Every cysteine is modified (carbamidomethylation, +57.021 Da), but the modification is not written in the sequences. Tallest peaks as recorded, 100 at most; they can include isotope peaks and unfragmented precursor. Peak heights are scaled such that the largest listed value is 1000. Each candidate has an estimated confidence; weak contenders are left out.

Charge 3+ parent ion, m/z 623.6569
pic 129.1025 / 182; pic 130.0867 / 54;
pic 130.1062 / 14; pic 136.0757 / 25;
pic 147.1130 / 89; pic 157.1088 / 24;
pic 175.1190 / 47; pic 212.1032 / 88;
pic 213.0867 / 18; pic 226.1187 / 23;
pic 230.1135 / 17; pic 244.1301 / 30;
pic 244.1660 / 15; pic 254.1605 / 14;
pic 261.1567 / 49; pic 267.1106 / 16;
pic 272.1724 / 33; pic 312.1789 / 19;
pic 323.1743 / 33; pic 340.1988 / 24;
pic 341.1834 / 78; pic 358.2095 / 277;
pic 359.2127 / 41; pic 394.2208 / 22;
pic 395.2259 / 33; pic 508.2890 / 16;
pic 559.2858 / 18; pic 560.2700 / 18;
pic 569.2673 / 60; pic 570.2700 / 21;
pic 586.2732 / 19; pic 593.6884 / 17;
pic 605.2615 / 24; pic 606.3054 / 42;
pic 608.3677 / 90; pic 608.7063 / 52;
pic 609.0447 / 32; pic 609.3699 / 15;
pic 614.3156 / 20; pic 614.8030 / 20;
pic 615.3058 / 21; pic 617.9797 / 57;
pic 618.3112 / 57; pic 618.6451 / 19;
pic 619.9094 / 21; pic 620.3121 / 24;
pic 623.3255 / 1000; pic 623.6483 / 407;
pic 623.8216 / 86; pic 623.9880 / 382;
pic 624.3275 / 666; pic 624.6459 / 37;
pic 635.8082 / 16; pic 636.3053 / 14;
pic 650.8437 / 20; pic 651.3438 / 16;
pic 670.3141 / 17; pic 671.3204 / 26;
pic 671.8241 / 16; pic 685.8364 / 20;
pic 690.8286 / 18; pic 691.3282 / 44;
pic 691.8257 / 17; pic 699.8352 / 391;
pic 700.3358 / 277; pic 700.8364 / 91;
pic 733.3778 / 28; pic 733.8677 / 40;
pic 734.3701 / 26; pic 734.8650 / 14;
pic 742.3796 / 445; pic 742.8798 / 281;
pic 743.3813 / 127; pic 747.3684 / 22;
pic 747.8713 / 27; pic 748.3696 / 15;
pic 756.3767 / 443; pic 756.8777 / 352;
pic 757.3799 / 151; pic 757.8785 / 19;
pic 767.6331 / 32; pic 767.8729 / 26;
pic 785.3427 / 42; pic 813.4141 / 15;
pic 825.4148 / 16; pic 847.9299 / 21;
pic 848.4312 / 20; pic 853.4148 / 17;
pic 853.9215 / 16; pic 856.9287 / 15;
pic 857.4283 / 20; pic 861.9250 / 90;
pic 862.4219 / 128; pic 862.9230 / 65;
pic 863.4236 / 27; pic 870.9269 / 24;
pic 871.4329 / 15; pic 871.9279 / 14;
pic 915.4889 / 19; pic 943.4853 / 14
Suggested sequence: RPAEDTDRETVAGIPNK [99%]
Modified residues: none
Formula: C77H129N25O29
Precursor error: +5.4 ppm
Matched intensity: 45%
Bond coverage: 12 of 16
Taxon: Homo sapiens
Neutral mass: 1867.949 Da
Residues the ladder does not order: A3-D5, R8-T10
Matched peaks: y1-H2O 129.1025 | y1-NH3 130.0867 | y1-H2O isotope 130.1062 | y1 147.1130 | int PN 212.1032 | y2-NH3 244.1301 | b2 254.1605 | y2 261.1567 | y3-H2O 340.1988 | y3-NH3 341.1834 | y3 358.2095 | y3 isotope 359.2127 | b5 569.2673 | b5 isotope 570.2700 | b10^2+ 586.2732 | precursor-NH3^3+ 617.9797 | precursor-NH3^3+ isotope 618.3112 | precursor-NH3^3+ 2nd isotope 618.6451 | b11^2+ 635.8082 | b11^2+ isotope 636.3053 | y12^2+ 650.8437 | y12^2+ isotope 651.3438 | b6 670.3141 | b12^2+ 671.3204 | b12^2+ isotope 671.8241 | b13-H2O^2+ 690.8286 | b13-NH3^2+ 691.3282 | b13-NH3^2+ isotope 691.8257 | b13^2+ 699.8352 | b13^2+ isotope 700.3358 | b13^2+ 2nd isotope 700.8364 | b14-H2O^2+ 747.3684 | b14-NH3^2+ 747.8713 | b14-NH3^2+ isotope 748.3696 | b14^2+ 756.3767 | b14^2+ isotope 756.8777 | b14^2+ 2nd isotope 757.3799 | b14^2+ 3rd isotope 757.8785 | b7 785.3427 | y16-H2O^2+ 847.9299 | y16-H2O^2+ isotope 848.4312 | b16-NH3^2+ 853.4148 | b16-NH3^2+ isotope 853.9215 | y16^2+ 856.9287 | y16^2+ isotope 857.4283 | b16^2+ 861.9250 | b16^2+ isotope 862.4219 | b16^2+ 2nd isotope 862.9230 | b16^2+ 3rd isotope 863.4236

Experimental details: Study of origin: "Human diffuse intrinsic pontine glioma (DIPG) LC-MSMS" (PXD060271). Sample organism: Homo sapiens. Experimental condition: material: cells; extract: anti-Flag immunoprecipitation. Digestion enzyme: trypsin. The instrument in this experiment was Q Exactive HF; ions were fragmented by HCD.